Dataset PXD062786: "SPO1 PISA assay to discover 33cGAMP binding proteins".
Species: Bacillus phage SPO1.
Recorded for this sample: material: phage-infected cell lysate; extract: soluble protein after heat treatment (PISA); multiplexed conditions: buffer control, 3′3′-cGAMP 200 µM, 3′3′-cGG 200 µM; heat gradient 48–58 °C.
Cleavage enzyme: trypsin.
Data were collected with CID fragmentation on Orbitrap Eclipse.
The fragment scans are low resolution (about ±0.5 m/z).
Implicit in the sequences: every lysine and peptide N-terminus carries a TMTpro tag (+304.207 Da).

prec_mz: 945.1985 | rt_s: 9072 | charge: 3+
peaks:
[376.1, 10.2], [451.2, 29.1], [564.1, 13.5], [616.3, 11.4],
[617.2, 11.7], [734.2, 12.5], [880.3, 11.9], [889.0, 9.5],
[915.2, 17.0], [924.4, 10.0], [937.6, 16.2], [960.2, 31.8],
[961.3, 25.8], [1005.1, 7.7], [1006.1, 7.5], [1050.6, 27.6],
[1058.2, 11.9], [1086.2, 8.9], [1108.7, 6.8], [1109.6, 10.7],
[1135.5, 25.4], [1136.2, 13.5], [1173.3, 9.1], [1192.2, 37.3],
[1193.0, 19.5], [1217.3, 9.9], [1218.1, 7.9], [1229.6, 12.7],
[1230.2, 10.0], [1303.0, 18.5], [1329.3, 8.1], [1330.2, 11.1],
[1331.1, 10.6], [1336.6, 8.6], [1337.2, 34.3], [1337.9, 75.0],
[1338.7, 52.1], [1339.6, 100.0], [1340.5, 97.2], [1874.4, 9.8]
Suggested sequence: ALQTSAELVQAGERDPEAVIK (prob. 0.99)
PTMs: only the fixed ones; Molecular formula: C111[13C]14H211N29[15N]4O40; Precursor mass error: -3.7 ppm; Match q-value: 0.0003; Neutral mass: 2832.574 Da; Order not shown by the fragments: T4-E7, L8-V9, Q10-E13, P16-E17
Identified fragments:
b(1) 376.1
y(1) 451.2
y(2) 564.1
y(8)++ 616.3
b(3) 617.2
y(4) 734.2
b(14)++ 880.3
y(14)++ 915.2
b(15)++ 937.6
y(6) 960.2
b(7) 1005.1
b(17)++ 1050.6
b(18)++ 1086.2
y(18)++ 1109.6
b(19)++ 1135.5
y(19)++ 1173.3
b(20)++ 1192.2
b(9) 1217.3
b(9) isotope 1218.1
y(20)++ 1229.6